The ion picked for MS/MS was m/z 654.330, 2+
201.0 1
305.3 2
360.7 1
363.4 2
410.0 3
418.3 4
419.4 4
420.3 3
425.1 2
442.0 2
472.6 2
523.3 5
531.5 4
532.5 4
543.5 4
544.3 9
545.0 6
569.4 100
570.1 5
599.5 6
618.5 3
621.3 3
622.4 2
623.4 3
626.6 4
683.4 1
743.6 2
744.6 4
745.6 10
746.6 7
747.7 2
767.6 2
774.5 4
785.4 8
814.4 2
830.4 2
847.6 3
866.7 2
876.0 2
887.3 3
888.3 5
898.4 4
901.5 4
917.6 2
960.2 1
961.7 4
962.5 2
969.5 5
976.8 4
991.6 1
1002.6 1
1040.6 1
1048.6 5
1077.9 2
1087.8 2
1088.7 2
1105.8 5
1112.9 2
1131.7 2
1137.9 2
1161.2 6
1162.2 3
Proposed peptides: {"GIPAALC(+57.02)M(+15.99)SMIK": "50%", "GIPAALC(+57.02)MSM(+15.99)IK": "45%"}
The fragments leave the site open.
From protein: Phosphoserine phosphatase RsbU (rsbU, P40399)
Residues: 159-170
Neutral mass: 1306.645 Da
Ion assignments, assuming the first:
- 785.4: y6
- 898.4: y7
- 969.5: y8
- 569.4: y10^2
- 523.3: b6
- 683.4: b7
- 830.4: b8
- 917.6: b9
- 1048.6: b10

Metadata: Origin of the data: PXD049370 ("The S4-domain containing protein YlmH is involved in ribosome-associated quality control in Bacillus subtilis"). Sample source (organism): Bacillus subtilis subsp. subtilis str. 168. Sample details: strain: 168; material: cells; medium: LB; extract: anti-FLAG affinity pull-down, in-gel tryptic digest. Enzyme: trypsin. MS used: Q Exactive Plus. MS2 resolution: low (0.5 m/z tolerance).